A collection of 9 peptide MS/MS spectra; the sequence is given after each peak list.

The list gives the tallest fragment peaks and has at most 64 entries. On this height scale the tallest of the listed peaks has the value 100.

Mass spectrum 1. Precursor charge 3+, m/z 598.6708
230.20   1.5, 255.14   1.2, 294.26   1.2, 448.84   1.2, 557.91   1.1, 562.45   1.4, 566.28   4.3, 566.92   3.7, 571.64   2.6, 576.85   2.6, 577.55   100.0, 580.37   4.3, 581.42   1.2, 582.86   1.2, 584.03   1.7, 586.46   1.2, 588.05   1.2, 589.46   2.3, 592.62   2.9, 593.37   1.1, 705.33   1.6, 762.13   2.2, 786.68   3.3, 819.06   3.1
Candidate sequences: {"[TMT6plex]-K[TMT6plex]M[Oxidation]PETFSNLPR": "90%"}
Explained intensity: 3% | Cleavages seen: 1 of 10 | Order not shown by the fragments: K1-L9, P10-R11
Marked peaks:
230.20   1.5 [none], 255.14   1.2 [none], 294.26   1.2 [none], 448.84   1.2 [none], 557.91   1.1 [none], 562.45   1.4 [none], 566.28   4.3 [none], 566.92   3.7 [none], 571.64   2.6 [none], 576.85   2.6 [none], 577.55   100.0 [none], 580.37   4.3 [none], 581.42   1.2 [none], 582.86   1.2 [none], 584.03   1.7 [none], 586.46   1.2 [none], 588.05   1.2 [none], 589.46   2.3 [none], 592.62   2.9 [prec-H2O³⁺], 593.37   1.1 [none], 705.33   1.6 [none], 762.13   2.2 [b9²⁺], 786.68   3.3 [none], 819.06   3.1 [none]

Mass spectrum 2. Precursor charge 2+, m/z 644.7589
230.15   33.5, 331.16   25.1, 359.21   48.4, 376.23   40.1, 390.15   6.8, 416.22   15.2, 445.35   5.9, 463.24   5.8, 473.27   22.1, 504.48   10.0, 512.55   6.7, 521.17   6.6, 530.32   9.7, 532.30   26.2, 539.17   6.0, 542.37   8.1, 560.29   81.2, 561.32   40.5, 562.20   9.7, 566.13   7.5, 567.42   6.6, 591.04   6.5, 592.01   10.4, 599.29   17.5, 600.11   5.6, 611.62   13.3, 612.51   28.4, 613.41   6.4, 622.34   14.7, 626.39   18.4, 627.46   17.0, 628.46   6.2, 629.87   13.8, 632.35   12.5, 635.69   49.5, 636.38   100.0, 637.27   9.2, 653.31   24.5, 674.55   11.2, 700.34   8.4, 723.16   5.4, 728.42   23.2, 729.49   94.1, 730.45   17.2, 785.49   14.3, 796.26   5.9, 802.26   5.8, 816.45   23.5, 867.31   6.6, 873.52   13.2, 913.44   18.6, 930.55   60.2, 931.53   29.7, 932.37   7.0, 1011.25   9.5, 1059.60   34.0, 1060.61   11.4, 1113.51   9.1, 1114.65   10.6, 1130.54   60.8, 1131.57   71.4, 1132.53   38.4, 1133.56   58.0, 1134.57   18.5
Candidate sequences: {"[TMT6plex]-C[Carbamidomethyl]MDC[Carbamidomethyl]ASC[Carbamidomethyl]R": "90%"}
Explained intensity: 7% | Cleavages seen: 5 of 7 | Order not shown by the fragments: S6-R8
Marked peaks:
230.15   33.5 [none], 331.16   25.1 [none], 359.21   48.4 [none], 376.23   40.1 [none], 390.15   6.8 [b1], 416.22   15.2 [none], 445.35   5.9 [none], 463.24   5.8 [none], 473.27   22.1 [none], 504.48   10.0 [none], 512.55   6.7 [none], 521.17   6.6 [b2], 530.32   9.7 [none], 532.30   26.2 [none], 539.17   6.0 [none], 542.37   8.1 [none], 560.29   81.2 [none], 561.32   40.5 [none], 562.20   9.7 [none], 566.13   7.5 [none], 567.42   6.6 [none], 591.04   6.5 [none], 592.01   10.4 [none], 599.29   17.5 [none], 600.11   5.6 [none], 611.62   13.3 [none], 612.51   28.4 [none], 613.41   6.4 [none], 622.34   14.7 [none], 626.39   18.4 [none], 627.46   17.0 [none], 628.46   6.2 [none], 629.87   13.8 [none], 632.35   12.5 [none], 635.69   49.5 [prec-H2O²⁺], 636.38   100.0 [none], 637.27   9.2 [none], 653.31   24.5 [y5], 674.55   11.2 [none], 700.34   8.4 [none], 723.16   5.4 [none], 728.42   23.2 [none], 729.49   94.1 [none], 730.45   17.2 [none], 785.49   14.3 [none], 796.26   5.9 [b4], 802.26   5.8 [none], 816.45   23.5 [none], 867.31   6.6 [b5], 873.52   13.2 [none], 913.44   18.6 [none], 930.55   60.2 [none], 931.53   29.7 [none], 932.37   7.0 [none], 1011.25   9.5 [none], 1059.60   34.0 [none], 1060.61   11.4 [none], 1113.51   9.1 [none], 1114.65   10.6 [none], 1130.54   60.8 [none], 1131.57   71.4 [none], 1132.53   38.4 [none], 1133.56   58.0 [none], 1134.57   18.5 [none]

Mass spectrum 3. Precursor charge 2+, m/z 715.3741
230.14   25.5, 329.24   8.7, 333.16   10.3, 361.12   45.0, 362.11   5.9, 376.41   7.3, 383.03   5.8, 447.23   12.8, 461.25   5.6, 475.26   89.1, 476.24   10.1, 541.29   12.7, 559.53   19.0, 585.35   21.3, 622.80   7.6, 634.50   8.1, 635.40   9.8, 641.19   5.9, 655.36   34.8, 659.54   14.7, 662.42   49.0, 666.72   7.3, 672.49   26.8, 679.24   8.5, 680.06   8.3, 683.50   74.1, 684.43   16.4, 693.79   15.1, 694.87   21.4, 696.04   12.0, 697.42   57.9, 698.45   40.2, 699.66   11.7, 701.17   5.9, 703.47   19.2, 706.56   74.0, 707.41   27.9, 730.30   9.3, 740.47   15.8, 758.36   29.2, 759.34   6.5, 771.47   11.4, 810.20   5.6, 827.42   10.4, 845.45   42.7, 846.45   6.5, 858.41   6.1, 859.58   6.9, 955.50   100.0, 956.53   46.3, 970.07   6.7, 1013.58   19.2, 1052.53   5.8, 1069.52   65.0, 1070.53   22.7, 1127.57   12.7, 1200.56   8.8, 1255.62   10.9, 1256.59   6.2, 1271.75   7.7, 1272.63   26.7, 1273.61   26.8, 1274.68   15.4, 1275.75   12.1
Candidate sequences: {"[TMT6plex]-MNPSVSPANQR": "99%"}
Explained intensity: 55% | Cleavages seen: 9 of 10 | Order not shown by the fragments: P7-A8
Marked peaks:
230.14   25.5 [none], 329.24   8.7 [none], 333.16   10.3 [a1], 361.12   45.0 [b1], 362.11   5.9 [b1 isotope], 376.41   7.3 [none], 383.03   5.8 [none], 447.23   12.8 [a2], 461.25   5.6 [none], 475.26   89.1 [b2], 476.24   10.1 [b2 isotope], 541.29   12.7 [none], 559.53   19.0 [none], 585.35   21.3 [y5], 622.80   7.6 [none], 634.50   8.1 [none], 635.40   9.8 [none], 641.19   5.9 [b4-H2O], 655.36   34.8 [y6-NH3], 659.54   14.7 [none], 662.42   49.0 [none], 666.72   7.3 [none], 672.49   26.8 [y6], 679.24   8.5 [none], 680.06   8.3 [none], 683.50   74.1 [none], 684.43   16.4 [none], 693.79   15.1 [none], 694.87   21.4 [none], 696.04   12.0 [none], 697.42   57.9 [none], 698.45   40.2 [none], 699.66   11.7 [none], 701.17   5.9 [none], 703.47   19.2 [none], 706.56   74.0 [prec-H2O²⁺], 707.41   27.9 [none], 730.30   9.3 [none], 740.47   15.8 [b5-H2O], 758.36   29.2 [b5], 759.34   6.5 [b5 isotope], 771.47   11.4 [y7], 810.20   5.6 [none], 827.42   10.4 [b6-H2O], 845.45   42.7 [b6], 846.45   6.5 [b6 isotope], 858.41   6.1 [y8], 859.58   6.9 [none], 955.50   100.0 [y9], 956.53   46.3 [y9 isotope], 970.07   6.7 [none], 1013.58   19.2 [b8], 1052.53   5.8 [y10-NH3], 1069.52   65.0 [y10], 1070.53   22.7 [y10 isotope], 1127.57   12.7 [b9], 1200.56   8.8 [none], 1255.62   10.9 [b10], 1256.59   6.2 [b10 isotope], 1271.75   7.7 [none], 1272.63   26.7 [none], 1273.61   26.8 [none], 1274.68   15.4 [none], 1275.75   12.1 [none]

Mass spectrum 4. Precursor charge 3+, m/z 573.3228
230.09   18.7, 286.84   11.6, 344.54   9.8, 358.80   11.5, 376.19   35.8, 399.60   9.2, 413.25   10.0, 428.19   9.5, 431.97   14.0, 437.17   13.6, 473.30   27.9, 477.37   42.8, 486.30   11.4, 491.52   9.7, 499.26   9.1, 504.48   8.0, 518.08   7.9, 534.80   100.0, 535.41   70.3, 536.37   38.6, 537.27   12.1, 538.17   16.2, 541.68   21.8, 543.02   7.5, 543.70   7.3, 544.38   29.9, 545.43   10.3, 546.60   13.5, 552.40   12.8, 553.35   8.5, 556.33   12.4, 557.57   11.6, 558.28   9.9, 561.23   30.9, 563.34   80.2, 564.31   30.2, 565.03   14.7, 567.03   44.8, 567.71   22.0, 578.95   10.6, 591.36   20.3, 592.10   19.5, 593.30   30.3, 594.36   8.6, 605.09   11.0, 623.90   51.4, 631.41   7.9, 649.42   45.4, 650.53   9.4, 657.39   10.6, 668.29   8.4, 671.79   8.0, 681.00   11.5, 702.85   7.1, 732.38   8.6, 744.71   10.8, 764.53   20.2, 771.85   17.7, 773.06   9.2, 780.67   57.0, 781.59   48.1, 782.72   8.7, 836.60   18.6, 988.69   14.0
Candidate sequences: {"[TMT6plex]-K[TMT6plex]EFFDGC[Carbamidomethyl]K[TMT6plex]": "95%"}
Explained intensity: 16% | Cleavages seen: 5 of 7 | Order not shown by the fragments: K1-E2, F4-D5
Marked peaks:
230.09   18.7 [none], 286.84   11.6 [none], 344.54   9.8 [none], 358.80   11.5 [b2²⁺], 376.19   35.8 [y1], 399.60   9.2 [none], 413.25   10.0 [none], 428.19   9.5 [y5²⁺], 431.97   14.0 [none], 437.17   13.6 [none], 473.30   27.9 [none], 477.37   42.8 [none], 486.30   11.4 [none], 491.52   9.7 [none], 499.26   9.1 [none], 504.48   8.0 [none], 518.08   7.9 [y2-H2O], 534.80   100.0 [none], 535.41   70.3 [none], 536.37   38.6 [none], 537.27   12.1 [none], 538.17   16.2 [none], 541.68   21.8 [none], 543.02   7.5 [none], 543.70   7.3 [none], 544.38   29.9 [none], 545.43   10.3 [none], 546.60   13.5 [none], 552.40   12.8 [none], 553.35   8.5 [none], 556.33   12.4 [none], 557.57   11.6 [none], 558.28   9.9 [none], 561.23   30.9 [none], 563.34   80.2 [b5²⁺], 564.31   30.2 [none], 565.03   14.7 [none], 567.03   44.8 [none], 567.71   22.0 [none], 578.95   10.6 [none], 591.36   20.3 [none], 592.10   19.5 [b6²⁺], 593.30   30.3 [y3], 594.36   8.6 [y3 isotope], 605.09   11.0 [none], 623.90   51.4 [none], 631.41   7.9 [none], 649.42   45.4 [none], 650.53   9.4 [none], 657.39   10.6 [none], 668.29   8.4 [none], 671.79   8.0 [b7²⁺], 681.00   11.5 [none], 702.85   7.1 [none], 732.38   8.6 [none], 744.71   10.8 [none], 764.53   20.2 [none], 771.85   17.7 [none], 773.06   9.2 [none], 780.67   57.0 [none], 781.59   48.1 [none], 782.72   8.7 [none], 836.60   18.6 [none], 988.69   14.0 [none]

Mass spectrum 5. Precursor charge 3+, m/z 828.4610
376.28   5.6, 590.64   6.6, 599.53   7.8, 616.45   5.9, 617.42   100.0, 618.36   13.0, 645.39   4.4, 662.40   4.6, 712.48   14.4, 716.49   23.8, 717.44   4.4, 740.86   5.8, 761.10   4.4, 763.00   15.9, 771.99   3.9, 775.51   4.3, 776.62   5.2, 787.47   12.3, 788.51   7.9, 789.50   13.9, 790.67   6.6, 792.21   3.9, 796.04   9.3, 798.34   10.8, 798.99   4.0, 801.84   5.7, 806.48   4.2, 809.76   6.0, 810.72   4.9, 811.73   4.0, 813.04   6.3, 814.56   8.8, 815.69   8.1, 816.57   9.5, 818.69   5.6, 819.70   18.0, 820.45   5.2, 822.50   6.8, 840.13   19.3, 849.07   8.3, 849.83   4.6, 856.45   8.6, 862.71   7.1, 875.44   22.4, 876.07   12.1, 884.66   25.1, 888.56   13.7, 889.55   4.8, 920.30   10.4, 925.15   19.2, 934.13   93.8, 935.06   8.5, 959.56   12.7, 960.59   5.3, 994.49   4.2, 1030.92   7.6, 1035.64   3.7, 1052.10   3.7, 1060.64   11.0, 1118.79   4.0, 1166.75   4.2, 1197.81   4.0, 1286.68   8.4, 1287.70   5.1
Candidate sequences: {"[TMT6plex]-SIGASPNPFSVHTATAVPSGK[TMT6plex]": "99%"}
Explained intensity: 70% | Cleavages seen: 10 of 20 | Order not shown by the fragments: S1-S5, P6-N7, P8-V11, P18-G20
Marked peaks:
376.28   5.6 [y1], 590.64   6.6 [none], 599.53   7.8 [none], 616.45   5.9 [none], 617.42   100.0 [y4], 618.36   13.0 [y4 isotope], 645.39   4.4 [b5], 662.40   4.6 [none], 712.48   14.4 [b12²⁺], 716.49   23.8 [y5], 717.44   4.4 [y5 isotope], 740.86   5.8 [none], 761.10   4.4 [none], 763.00   15.9 [b13²⁺], 771.99   3.9 [none], 775.51   4.3 [none], 776.62   5.2 [none], 787.47   12.3 [y6], 788.51   7.9 [y6 isotope], 789.50   13.9 [b14-H2O²⁺], 790.67   6.6 [none], 792.21   3.9 [none], 796.04   9.3 [none], 798.34   10.8 [b14²⁺], 798.99   4.0 [none], 801.84   5.7 [none], 806.48   4.2 [none], 809.76   6.0 [none], 810.72   4.9 [none], 811.73   4.0 [none], 813.04   6.3 [none], 814.56   8.8 [y14²⁺], 815.69   8.1 [none], 816.57   9.5 [none], 818.69   5.6 [none], 819.70   18.0 [none], 820.45   5.2 [none], 822.50   6.8 [none], 840.13   19.3 [b15-H2O²⁺], 849.07   8.3 [b15²⁺], 849.83   4.6 [none], 856.45   8.6 [b7], 862.71   7.1 [none], 875.44   22.4 [b16-H2O²⁺], 876.07   12.1 [none], 884.66   25.1 [b16²⁺], 888.56   13.7 [y7], 889.55   4.8 [y7 isotope], 920.30   10.4 [y16²⁺], 925.15   19.2 [b17-H2O²⁺], 934.13   93.8 [b17²⁺], 935.06   8.5 [none], 959.56   12.7 [y8], 960.59   5.3 [y8 isotope], 994.49   4.2 [none], 1030.92   7.6 [none], 1035.64   3.7 [none], 1052.10   3.7 [none], 1060.64   11.0 [y9], 1118.79   4.0 [none], 1166.75   4.2 [none], 1197.81   4.0 [y10], 1286.68   8.4 [b11], 1287.70   5.1 [b11 isotope]

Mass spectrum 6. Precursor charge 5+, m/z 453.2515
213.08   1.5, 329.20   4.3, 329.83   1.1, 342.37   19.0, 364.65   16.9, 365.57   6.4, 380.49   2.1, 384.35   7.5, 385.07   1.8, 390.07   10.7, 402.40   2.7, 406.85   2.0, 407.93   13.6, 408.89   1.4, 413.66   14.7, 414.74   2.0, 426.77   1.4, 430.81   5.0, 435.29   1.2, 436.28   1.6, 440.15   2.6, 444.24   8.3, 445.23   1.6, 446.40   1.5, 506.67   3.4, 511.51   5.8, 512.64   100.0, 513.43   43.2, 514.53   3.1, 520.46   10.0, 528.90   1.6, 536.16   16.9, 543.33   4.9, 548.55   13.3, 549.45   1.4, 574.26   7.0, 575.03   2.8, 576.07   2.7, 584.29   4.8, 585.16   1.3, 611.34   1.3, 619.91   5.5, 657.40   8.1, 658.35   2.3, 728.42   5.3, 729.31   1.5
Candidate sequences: {"[TMT6plex]-VDVNAPDVQAPDWHLK[TMT6plex]": "99%"}
Explained intensity: 50% | Cleavages seen: 8 of 15 | Order not shown by the fragments: P6-V8, P11-K16
Marked peaks:
213.08   1.5 [none], 329.20   4.3 [b1], 329.83   1.1 [none], 342.37   19.0 [none], 364.65   16.9 [none], 365.57   6.4 [none], 380.49   2.1 [none], 384.35   7.5 [none], 385.07   1.8 [none], 390.07   10.7 [none], 402.40   2.7 [none], 406.85   2.0 [none], 407.93   13.6 [none], 408.89   1.4 [none], 413.66   14.7 [none], 414.74   2.0 [none], 426.77   1.4 [none], 430.81   5.0 [none], 435.29   1.2 [none], 436.28   1.6 [none], 440.15   2.6 [none], 444.24   8.3 [b2], 445.23   1.6 [b2 isotope], 446.40   1.5 [none], 506.67   3.4 [none], 511.51   5.8 [none], 512.64   100.0 [y11³⁺ or y6²⁺], 513.43   43.2 [none], 514.53   3.1 [none], 520.46   10.0 [b8²⁺], 528.90   1.6 [none], 536.16   16.9 [y12³⁺], 543.33   4.9 [b3], 548.55   13.3 [y7²⁺], 549.45   1.4 [none], 574.26   7.0 [none], 575.03   2.8 [none], 576.07   2.7 [none], 584.29   4.8 [b9²⁺], 585.16   1.3 [none], 611.34   1.3 [none], 619.91   5.5 [b10²⁺], 657.40   8.1 [b4], 658.35   2.3 [b4 isotope], 728.42   5.3 [b5], 729.31   1.5 [b5 isotope]

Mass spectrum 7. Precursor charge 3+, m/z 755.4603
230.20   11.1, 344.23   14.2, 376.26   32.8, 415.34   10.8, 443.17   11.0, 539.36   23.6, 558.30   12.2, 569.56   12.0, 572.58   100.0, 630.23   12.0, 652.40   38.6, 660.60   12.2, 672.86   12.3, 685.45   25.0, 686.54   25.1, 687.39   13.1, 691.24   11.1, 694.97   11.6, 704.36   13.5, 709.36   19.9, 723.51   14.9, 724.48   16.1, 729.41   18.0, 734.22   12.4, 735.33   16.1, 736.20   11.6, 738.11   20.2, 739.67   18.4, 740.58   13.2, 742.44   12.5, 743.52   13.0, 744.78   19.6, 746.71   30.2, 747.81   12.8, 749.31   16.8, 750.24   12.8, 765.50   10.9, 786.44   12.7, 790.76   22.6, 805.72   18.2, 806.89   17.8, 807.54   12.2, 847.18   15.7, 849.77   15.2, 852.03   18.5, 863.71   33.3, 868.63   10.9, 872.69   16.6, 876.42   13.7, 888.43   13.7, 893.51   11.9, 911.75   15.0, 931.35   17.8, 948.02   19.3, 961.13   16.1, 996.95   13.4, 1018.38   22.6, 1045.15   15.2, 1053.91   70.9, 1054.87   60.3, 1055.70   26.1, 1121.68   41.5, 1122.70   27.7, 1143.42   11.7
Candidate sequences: {"[TMT6plex]-NVELTK[TMT6plex]PMQILYK[TMT6plex]": "99%"}
Explained intensity: 37% | Cleavages seen: 11 of 12 | Order not shown by the fragments: P7-M8
Marked peaks:
230.20   11.1 [none], 344.23   14.2 [b1], 376.26   32.8 [y1], 415.34   10.8 [a2], 443.17   11.0 [none], 539.36   23.6 [y2], 558.30   12.2 [none], 569.56   12.0 [none], 572.58   100.0 [b6²⁺], 630.23   12.0 [none], 652.40   38.6 [y3], 660.60   12.2 [none], 672.86   12.3 [none], 685.45   25.0 [b4], 686.54   25.1 [b8²⁺], 687.39   13.1 [none], 691.24   11.1 [none], 694.97   11.6 [none], 704.36   13.5 [none], 709.36   19.9 [none], 723.51   14.9 [none], 724.48   16.1 [none], 729.41   18.0 [none], 734.22   12.4 [none], 735.33   16.1 [none], 736.20   11.6 [none], 738.11   20.2 [none], 739.67   18.4 [none], 740.58   13.2 [none], 742.44   12.5 [none], 743.52   13.0 [none], 744.78   19.6 [none], 746.71   30.2 [none], 747.81   12.8 [none], 749.31   16.8 [none], 750.24   12.8 [none], 765.50   10.9 [y4], 786.44   12.7 [b5], 790.76   22.6 [y9²⁺], 805.72   18.2 [none], 806.89   17.8 [none], 807.54   12.2 [none], 847.18   15.7 [y10²⁺], 849.77   15.2 [none], 852.03   18.5 [none], 863.71   33.3 [b11²⁺], 868.63   10.9 [none], 872.69   16.6 [none], 876.42   13.7 [none], 888.43   13.7 [none], 893.51   11.9 [y5], 911.75   15.0 [y11²⁺], 931.35   17.8 [none], 948.02   19.3 [none], 961.13   16.1 [y12²⁺], 996.95   13.4 [none], 1018.38   22.6 [none], 1045.15   15.2 [none], 1053.91   70.9 [none], 1054.87   60.3 [none], 1055.70   26.1 [none], 1121.68   41.5 [y7], 1122.70   27.7 [y7 isotope], 1143.42   11.7 [none]

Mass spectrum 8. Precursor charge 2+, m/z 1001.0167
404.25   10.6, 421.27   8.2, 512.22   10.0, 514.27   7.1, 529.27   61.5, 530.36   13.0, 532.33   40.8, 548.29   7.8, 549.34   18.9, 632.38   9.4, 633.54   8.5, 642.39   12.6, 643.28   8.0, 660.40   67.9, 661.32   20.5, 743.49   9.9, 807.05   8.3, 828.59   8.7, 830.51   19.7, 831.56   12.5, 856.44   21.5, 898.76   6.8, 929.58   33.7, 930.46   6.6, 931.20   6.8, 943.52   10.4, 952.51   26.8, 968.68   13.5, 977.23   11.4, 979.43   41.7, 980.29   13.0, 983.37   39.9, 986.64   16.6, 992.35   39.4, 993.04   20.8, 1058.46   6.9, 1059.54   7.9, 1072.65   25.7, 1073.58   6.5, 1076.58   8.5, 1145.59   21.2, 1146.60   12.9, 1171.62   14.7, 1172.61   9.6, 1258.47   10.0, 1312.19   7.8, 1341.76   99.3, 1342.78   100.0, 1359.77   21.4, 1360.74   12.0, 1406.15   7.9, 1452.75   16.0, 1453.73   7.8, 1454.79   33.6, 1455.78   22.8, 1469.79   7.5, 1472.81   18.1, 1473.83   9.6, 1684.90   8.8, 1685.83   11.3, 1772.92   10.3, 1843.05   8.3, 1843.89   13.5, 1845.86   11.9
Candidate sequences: {"[TMT6plex]-SSQQPVSEVSTIPC[Carbamidomethyl]PR": "99%"}
Explained intensity: 70% | Cleavages seen: 11 of 15 | Order not shown by the fragments: P5-V6, P13-R16
Marked peaks:
404.25   10.6 [b2], 421.27   8.2 [none], 512.22   10.0 [y4-NH3], 514.27   7.1 [b3-H2O], 529.27   61.5 [y4], 530.36   13.0 [y4 isotope], 532.33   40.8 [b3], 548.29   7.8 [none], 549.34   18.9 [none], 632.38   9.4 [a4], 633.54   8.5 [none], 642.39   12.6 [y5 or b4-H2O], 643.28   8.0 [none], 660.40   67.9 [b4], 661.32   20.5 [b4 isotope], 743.49   9.9 [y6], 807.05   8.3 [none], 828.59   8.7 [a6], 830.51   19.7 [y7], 831.56   12.5 [y7 isotope], 856.44   21.5 [b6], 898.76   6.8 [none], 929.58   33.7 [y8], 930.46   6.6 [y8 isotope], 931.20   6.8 [none], 943.52   10.4 [b7], 952.51   26.8 [none], 968.68   13.5 [none], 977.23   11.4 [none], 979.43   41.7 [none], 980.29   13.0 [none], 983.37   39.9 [none], 986.64   16.6 [none], 992.35   39.4 [prec-H2O²⁺], 993.04   20.8 [none], 1058.46   6.9 [y9], 1059.54   7.9 [none], 1072.65   25.7 [b8], 1073.58   6.5 [b8 isotope], 1076.58   8.5 [none], 1145.59   21.2 [y10], 1146.60   12.9 [y10 isotope], 1171.62   14.7 [b9], 1172.61   9.6 [b9 isotope], 1258.47   10.0 [none], 1312.19   7.8 [none], 1341.76   99.3 [y12], 1342.78   100.0 [b11-NH3], 1359.77   21.4 [b11], 1360.74   12.0 [b11 isotope], 1406.15   7.9 [none], 1452.75   16.0 [y13-NH3], 1453.73   7.8 [y13-NH3 isotope], 1454.79   33.6 [b12-H2O], 1455.78   22.8 [none], 1469.79   7.5 [y13], 1472.81   18.1 [b12], 1473.83   9.6 [b12 isotope], 1684.90   8.8 [y15], 1685.83   11.3 [y15 isotope], 1772.92   10.3 [none], 1843.05   8.3 [none], 1843.89   13.5 [none], 1845.86   11.9 [none]

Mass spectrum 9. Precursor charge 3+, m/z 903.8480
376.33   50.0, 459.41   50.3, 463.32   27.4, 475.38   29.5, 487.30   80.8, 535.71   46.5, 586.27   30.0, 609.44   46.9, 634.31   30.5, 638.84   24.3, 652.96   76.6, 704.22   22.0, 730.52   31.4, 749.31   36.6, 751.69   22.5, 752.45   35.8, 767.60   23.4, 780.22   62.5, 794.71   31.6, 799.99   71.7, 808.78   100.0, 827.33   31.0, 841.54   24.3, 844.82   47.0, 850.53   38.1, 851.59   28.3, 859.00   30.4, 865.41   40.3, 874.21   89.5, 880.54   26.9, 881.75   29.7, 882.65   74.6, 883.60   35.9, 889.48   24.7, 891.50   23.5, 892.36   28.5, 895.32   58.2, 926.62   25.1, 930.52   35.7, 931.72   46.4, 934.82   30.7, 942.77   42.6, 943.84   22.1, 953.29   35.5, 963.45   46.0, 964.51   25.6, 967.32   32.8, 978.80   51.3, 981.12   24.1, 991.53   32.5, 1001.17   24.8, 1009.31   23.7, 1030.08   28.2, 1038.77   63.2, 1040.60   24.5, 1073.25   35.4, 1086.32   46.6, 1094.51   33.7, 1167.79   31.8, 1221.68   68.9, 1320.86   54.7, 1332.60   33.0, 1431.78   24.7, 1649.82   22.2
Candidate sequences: {"[TMT6plex]-STK[TMT6plex]PVVFSPTLMLTDEEK[TMT6plex]": "99%"}
Explained intensity: 31% | Cleavages seen: 9 of 17 | Order not shown by the fragments: S1-F7, P9-T10
Marked peaks:
376.33   50.0 [y1], 459.41   50.3 [none], 463.32   27.4 [none], 475.38   29.5 [none], 487.30   80.8 [none], 535.71   46.5 [none], 586.27   30.0 [none], 609.44   46.9 [b7²⁺], 634.31   30.5 [y3], 638.84   24.3 [none], 652.96   76.6 [b8²⁺], 704.22   22.0 [none], 730.52   31.4 [none], 749.31   36.6 [y4], 751.69   22.5 [none], 752.45   35.8 [b10²⁺], 767.60   23.4 [none], 780.22   62.5 [none], 794.71   31.6 [none], 799.99   71.7 [none], 808.78   100.0 [b11²⁺], 827.33   31.0 [none], 841.54   24.3 [none], 844.82   47.0 [none], 850.53   38.1 [y5], 851.59   28.3 [none], 859.00   30.4 [none], 865.41   40.3 [none], 874.21   89.5 [b12²⁺], 880.54   26.9 [none], 881.75   29.7 [none], 882.65   74.6 [none], 883.60   35.9 [none], 889.48   24.7 [none], 891.50   23.5 [none], 892.36   28.5 [none], 895.32   58.2 [none], 926.62   25.1 [none], 930.52   35.7 [b13²⁺], 931.72   46.4 [none], 934.82   30.7 [none], 942.77   42.6 [none], 943.84   22.1 [none], 953.29   35.5 [none], 963.45   46.0 [y6], 964.51   25.6 [y6 isotope], 967.32   32.8 [none], 978.80   51.3 [none], 981.12   24.1 [b14²⁺], 991.53   32.5 [none], 1001.17   24.8 [none], 1009.31   23.7 [none], 1030.08   28.2 [b15-NH3²⁺ or b15-H2O²⁺], 1038.77   63.2 [b15²⁺], 1040.60   24.5 [none], 1073.25   35.4 [none], 1086.32   46.6 [none], 1094.51   33.7 [y7], 1167.79   31.8 [b17²⁺], 1221.68   68.9 [none], 1320.86   54.7 [none], 1332.60   33.0 [none], 1431.78   24.7 [none], 1649.82   22.2 [none]

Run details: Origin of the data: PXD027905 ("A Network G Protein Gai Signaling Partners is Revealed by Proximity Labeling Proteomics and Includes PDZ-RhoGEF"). This one is from Homo sapiens. The sample was digested using trypsin. The instrument in this experiment was Orbitrap Fusion; ions were fragmented by CID. Fragments were measured at unit resolution, so match them within 0.5 m/z.